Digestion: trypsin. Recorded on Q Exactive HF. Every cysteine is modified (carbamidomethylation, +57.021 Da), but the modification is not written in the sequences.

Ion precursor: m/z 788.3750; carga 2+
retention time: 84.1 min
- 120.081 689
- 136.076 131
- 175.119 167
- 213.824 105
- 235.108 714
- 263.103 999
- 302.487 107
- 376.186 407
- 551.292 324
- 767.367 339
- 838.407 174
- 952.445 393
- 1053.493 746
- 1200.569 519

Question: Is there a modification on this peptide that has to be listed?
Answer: Modifications to report: none.

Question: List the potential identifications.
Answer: DFLFTNATDYAAAR, 99%

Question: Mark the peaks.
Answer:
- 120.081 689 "imm. F"
- 136.076 131 "imm. Y"
- 175.119 167 "y1"
- 213.824 105 "n/a"
- 235.108 714 "a2"
- 263.103 999 "b2"
- 302.487 107 "n/a"
- 376.186 407 "b3"
- 551.292 324 "y5"
- 767.367 339 "y7"
- 838.407 174 "y8"
- 952.445 393 "y9"
- 1053.493 746 "y10"
- 1200.569 519 "y11"